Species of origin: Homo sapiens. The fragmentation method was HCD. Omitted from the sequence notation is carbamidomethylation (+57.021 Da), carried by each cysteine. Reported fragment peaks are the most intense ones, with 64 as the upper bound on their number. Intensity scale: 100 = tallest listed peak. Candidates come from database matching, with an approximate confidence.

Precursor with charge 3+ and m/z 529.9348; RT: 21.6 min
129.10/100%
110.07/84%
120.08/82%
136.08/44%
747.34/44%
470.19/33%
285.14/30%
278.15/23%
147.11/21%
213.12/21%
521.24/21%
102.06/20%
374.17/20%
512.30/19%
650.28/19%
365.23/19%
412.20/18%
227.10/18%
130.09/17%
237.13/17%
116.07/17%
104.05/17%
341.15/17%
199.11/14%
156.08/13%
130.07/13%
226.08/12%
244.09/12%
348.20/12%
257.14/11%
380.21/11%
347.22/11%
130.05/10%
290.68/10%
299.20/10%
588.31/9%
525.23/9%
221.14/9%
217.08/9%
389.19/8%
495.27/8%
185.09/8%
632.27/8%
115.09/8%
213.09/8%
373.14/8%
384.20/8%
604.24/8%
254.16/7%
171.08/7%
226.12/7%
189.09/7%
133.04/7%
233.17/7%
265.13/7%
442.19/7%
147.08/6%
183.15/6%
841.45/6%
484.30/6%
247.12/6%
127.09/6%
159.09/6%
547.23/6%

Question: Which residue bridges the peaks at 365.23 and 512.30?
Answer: Gap of 147.07 observed, consistent with residue mass 147.07 for phenylalanine (F).

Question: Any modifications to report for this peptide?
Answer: None to report.

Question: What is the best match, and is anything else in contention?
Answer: KVHFLTDPENEMK
Confidence: 99%

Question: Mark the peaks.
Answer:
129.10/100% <y1-H2O>
110.07/84% <imm H>
120.08/82% <imm F>
136.08/44% <n/a>
747.34/44% <y6>
470.19/33% <internal PENE>
285.14/30% <internal HF>
278.15/23% <y2>
147.11/21% <y1>
213.12/21% <n/a>
521.24/21% <y4>
102.06/20% <imm E>
374.17/20% <y6^2+>
512.30/19% <b4>
650.28/19% <y5>
365.23/19% <b3>
412.20/18% <n/a>
227.10/18% <internal PE>
130.09/17% <y1-NH3>
237.13/17% <internal VH>
116.07/17% <n/a>
104.05/17% <imm M>
341.15/17% <internal PEN>
199.11/14% <internal PE-CO>
156.08/13% <n/a>
130.07/13% <n/a>
226.08/12% <internal EN-H2O>
244.09/12% <internal EN>
348.20/12% <b3-NH3>
257.14/11% <internal HF-CO>
380.21/11% <n/a>
347.22/11% <b3-H2O>
130.05/10% <n/a>
290.68/10% <n/a>
299.20/10% <n/a>
588.31/9% <n/a>
525.23/9% <n/a>
221.14/9% <n/a>
217.08/9% <internal TD>
389.19/8% <y3-H2O>
495.27/8% <b4-NH3>
185.09/8% <internal DP-CO>
632.27/8% <y5-H2O>
115.09/8% <n/a>
213.09/8% <internal DP>
373.14/8% <internal ENE>
384.20/8% <internal VHF>
604.24/8% <n/a>
254.16/7% <n/a>
171.08/7% <n/a>
226.12/7% <n/a>
189.09/7% <internal TD-CO>
133.04/7% <n/a>
233.17/7% <n/a>
265.13/7% <n/a>
442.19/7% <n/a>
147.08/6% <n/a>
183.15/6% <n/a>
841.45/6% <b7>
484.30/6% <a4>
247.12/6% <n/a>
127.09/6% <n/a>
159.09/6% <n/a>
547.23/6% <n/a>

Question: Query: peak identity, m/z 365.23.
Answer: m/z: 365.23 | Ion: b3 | Description: the first 3 residues (KVH), charge 1+

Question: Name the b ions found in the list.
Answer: b3, b4 and b7.

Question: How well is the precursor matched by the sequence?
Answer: The expected m/z is 529.9327, making the error +4.0 ppm.

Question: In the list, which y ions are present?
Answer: y1, y2, y4, y5 and y6.